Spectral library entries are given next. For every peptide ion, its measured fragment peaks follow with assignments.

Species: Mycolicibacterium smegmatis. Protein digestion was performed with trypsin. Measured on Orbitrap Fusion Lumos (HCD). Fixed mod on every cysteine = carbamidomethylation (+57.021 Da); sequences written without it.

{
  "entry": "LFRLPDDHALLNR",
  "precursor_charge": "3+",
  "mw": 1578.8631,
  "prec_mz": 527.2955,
  "peak_list": [[136.075,11.3],[175.118,15.2,"y1"],[178.133,6.2],[178.222,32.1],[186.878,6.0],[192.156,6.0],[206.051,5.6],[209.102,6.7,"int HA"],[253.092,16.3,"int DH"],[272.133,6.6,"y2-NH3"],[317.024,6.0],[362.215,19.5,"y6²⁺"],[385.220,6.0,"y3-NH3"],[402.244,25.9,"y3"],[419.729,51.8,"y7²⁺"],[483.759,59.9],[484.879,32.4],[497.757,43.6,"b8²⁺"],[515.328,71.8,"y4"],[586.364,100.0,"y5"],[726.812,19.0],[733.893,16.1,"y12²⁺"],[742.421,50.1,"b6"],[857.447,64.1,"b7"],[1583.235,8.1]]
}
Estimated probability: 99%

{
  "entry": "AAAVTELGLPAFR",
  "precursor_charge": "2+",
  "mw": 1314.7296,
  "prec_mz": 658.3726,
  "peak_list": [[171.076,27.6],[173.055,23.0],[173.127,20.3],[175.118,30.4,"y1"],[178.224,33.7],[199.070,27.2],[201.122,12.2],[203.065,10.2],[214.117,52.7,"b3"],[257.717,10.9],[285.191,16.3,"a4"],[299.360,11.8],[313.185,17.5,"b4"],[314.096,13.6],[334.632,9.6],[428.277,10.9],[490.275,78.7,"y4"],[532.326,16.7],[557.287,13.2],[577.843,53.6],[643.363,48.7],[660.379,100.0,"y6"],[678.880,32.5],[693.724,22.0],[735.423,25.8],[765.418,14.5],[765.752,29.8],[766.421,14.9],[773.463,36.5,"y7"],[802.763,35.6],[808.765,56.3],[809.099,32.2],[842.460,38.2],[850.967,41.9],[902.505,29.0,"y8"],[907.007,55.4],[971.056,24.6],[1003.551,81.1,"y9"],[1040.078,15.2],[1040.597,12.6],[1148.613,14.0]]
}
Estimated probability: 99%

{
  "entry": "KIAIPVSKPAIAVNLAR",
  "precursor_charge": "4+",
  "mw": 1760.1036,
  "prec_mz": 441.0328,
  "peak_list": [[143.117,2.3],[169.096,6.7,"int PA"],[169.133,2.0],[173.095,8.1],[175.118,9.0,"y1"],[197.164,5.1],[220.117,3.7],[229.128,4.4,"y2-NH3"],[246.155,10.0,"y2"],[251.067,4.7],[253.062,3.9],[282.180,3.3,"int AIP"],[307.091,2.4],[308.088,3.7],[353.216,3.6,"int PAIA"],[359.238,14.0,"y3"],[398.311,12.1,"a4"],[423.154,100.0],[426.305,24.6,"b4"],[473.281,49.1,"y4"],[503.321,2.7,"b10²⁺"],[555.321,2.6,"y5-NH3"],[568.339,3.0],[572.349,10.1,"y5"],[580.341,4.7,"int PVSKPA"],[581.389,4.4],[622.423,4.0,"b6"],[643.385,5.8,"y6"],[651.379,3.8],[664.083,1.8],[693.425,11.5,"b14-NH3²⁺"],[709.457,1.8,"b7"],[736.290,1.5],[736.468,2.1],[746.452,2.1],[764.461,15.8],[837.550,2.1,"b8"],[924.556,4.0,"y9"],[1042.230,1.7],[1125.028,1.5]]
}
Estimated probability: 99%

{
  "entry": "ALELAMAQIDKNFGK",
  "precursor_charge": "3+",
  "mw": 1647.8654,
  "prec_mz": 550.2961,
  "peak_list": [[136.075,22.4],[147.112,11.7,"y1"],[157.133,100.0,"a2"],[173.128,91.0],[178.222,52.1],[185.128,51.7,"b2"],[201.123,23.8],[202.081,37.7],[215.138,17.5,"int LE-CO"],[235.119,16.6],[243.134,19.5,"int LE"],[298.113,11.3],[306.109,8.4],[308.087,9.9],[309.943,8.3],[314.170,27.9,"b3"],[333.575,8.7],[409.253,10.5],[437.249,54.0],[449.721,10.3],[462.196,14.3],[466.250,11.5,"y8-H2O²⁺"],[469.217,9.6],[510.775,19.3,"y9²⁺"],[511.276,24.4,"y9²⁺ 13C"],[576.296,33.2,"y10²⁺"],[593.338,16.3,"y5"],[611.814,42.7,"y11²⁺"],[645.261,15.2],[668.353,25.3,"y12²⁺"],[708.363,18.2,"y6"],[724.370,17.5,"y13-NH3²⁺"],[732.877,51.8,"y13²⁺"],[756.402,17.6],[784.396,32.4],[821.445,18.6,"y7"],[882.374,14.3],[898.438,28.8],[950.513,10.6],[967.455,21.5],[985.459,10.9],[1020.540,18.9,"y9"],[1278.571,9.6]]
}
Estimated probability: 99%